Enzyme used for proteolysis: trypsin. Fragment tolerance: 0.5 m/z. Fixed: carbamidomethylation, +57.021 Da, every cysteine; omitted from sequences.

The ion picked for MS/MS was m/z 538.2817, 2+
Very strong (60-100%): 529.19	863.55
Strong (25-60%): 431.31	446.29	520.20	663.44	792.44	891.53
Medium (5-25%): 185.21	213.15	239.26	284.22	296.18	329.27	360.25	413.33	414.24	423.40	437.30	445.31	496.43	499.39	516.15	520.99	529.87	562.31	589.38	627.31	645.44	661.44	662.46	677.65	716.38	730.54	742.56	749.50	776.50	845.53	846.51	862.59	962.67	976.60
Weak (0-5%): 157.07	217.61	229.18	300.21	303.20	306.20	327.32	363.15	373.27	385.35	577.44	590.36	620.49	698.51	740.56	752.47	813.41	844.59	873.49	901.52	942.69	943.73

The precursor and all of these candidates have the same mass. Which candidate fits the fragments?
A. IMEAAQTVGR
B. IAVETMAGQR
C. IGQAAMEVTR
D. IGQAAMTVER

The answer is B.

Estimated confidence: almost certain, 99%
Explained peaks: 185.21 b2; 284.22 b3; 303.20 y2; 360.25 y3; 385.35 a4; 413.33 b4; 431.31 y4; 437.30 y8-H2O^2; 446.29 y8^2; 496.43 b5-H2O; 529.19 parent-H2O^2; 562.31 y5; 627.31 b6-H2O; 645.44 b6; 663.44 y6; 698.51 b7-H2O; 716.38 b7; 792.44 y7; 891.53 y8; 901.52 b9; 962.67 y9